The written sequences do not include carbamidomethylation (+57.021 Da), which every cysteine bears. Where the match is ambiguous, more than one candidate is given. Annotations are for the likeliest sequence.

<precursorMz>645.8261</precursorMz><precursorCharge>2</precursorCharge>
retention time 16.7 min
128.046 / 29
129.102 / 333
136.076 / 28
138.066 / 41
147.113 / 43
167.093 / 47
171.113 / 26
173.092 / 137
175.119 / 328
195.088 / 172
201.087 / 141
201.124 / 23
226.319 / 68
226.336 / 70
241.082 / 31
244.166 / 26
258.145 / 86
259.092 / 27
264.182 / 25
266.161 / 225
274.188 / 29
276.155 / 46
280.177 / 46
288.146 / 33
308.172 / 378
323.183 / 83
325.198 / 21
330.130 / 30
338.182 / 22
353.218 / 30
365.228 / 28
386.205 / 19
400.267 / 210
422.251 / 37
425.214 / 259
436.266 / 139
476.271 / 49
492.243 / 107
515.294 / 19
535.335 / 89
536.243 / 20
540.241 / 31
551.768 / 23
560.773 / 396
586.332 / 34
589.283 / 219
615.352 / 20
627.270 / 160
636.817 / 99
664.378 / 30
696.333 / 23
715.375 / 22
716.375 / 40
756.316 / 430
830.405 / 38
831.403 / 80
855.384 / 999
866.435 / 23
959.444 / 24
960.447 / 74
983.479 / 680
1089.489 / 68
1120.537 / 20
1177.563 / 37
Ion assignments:
y1: 175.119
y2: 338.182
y3: 425.214
y4: 540.241
y5: 627.270
y6: 756.316
y7: 855.384
y8: 983.479
y8++: 492.243
y9: 1120.537
y9++: 560.773
y10: 1177.563
y10++: 589.283
b2: 171.113
b3: 308.172
b4: 436.266
b5: 535.335
b6: 664.378
b8: 866.435
y9-H2O++: 551.768
a3: 280.177
p-H2O++: 636.817
internal GH-CO: 167.093
internal GH: 195.088
internal HK: 266.161
internal GHK: 323.183
internal HKV: 365.228
internal GHKV: 422.251
imm(Y): 136.076
Rank 1: IGHKVESDSYR [99%]
Chemical formula: C55H87N17O19
Explained intensity: 72%
Neutral mass: 1289.638 Da
Residues whose order the peaks leave open: none

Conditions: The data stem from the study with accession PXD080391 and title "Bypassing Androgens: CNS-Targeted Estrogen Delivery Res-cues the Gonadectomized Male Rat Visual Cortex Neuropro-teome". Sample from Rattus norvegicus. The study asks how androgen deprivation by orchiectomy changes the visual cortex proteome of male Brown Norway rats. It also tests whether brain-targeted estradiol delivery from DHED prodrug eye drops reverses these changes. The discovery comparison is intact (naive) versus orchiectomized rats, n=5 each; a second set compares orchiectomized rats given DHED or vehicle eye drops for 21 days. The proteins had been digested by trypsin. Which instrument? Orbitrap Exploris 480.